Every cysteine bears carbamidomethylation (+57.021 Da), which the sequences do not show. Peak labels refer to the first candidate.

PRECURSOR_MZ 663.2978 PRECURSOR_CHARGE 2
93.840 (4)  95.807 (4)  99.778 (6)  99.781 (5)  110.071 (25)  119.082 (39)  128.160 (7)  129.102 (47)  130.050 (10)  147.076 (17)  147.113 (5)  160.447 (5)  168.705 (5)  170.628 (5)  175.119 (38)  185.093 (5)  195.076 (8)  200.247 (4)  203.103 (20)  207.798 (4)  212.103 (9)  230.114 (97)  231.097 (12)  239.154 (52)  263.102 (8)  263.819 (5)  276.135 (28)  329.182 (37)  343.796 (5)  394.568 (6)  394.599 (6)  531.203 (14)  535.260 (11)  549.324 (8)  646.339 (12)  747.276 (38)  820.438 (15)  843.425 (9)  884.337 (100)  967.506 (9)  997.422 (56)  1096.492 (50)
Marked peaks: y1 147.076 | y7 747.276 | y8 884.337 | y9 997.422 | y10 1096.492 | b2 230.114 | b3 329.182 | y1-NH3 130.050 | y2-NH3 231.097 | b2-H2O 212.103 | imm(H) 110.071
Top candidate: TQVLHTDSSSTQ with a sodium ion in place of a proton (+21.982 Da) (unlocalised) (40%)
Observed mass: 1324.581 Da

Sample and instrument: This one is from Schistosoma mansoni. Sample conditions: material: esophageal fragment; time: adult, 45 days after mouse infection. Protein digestion was performed with trypsin.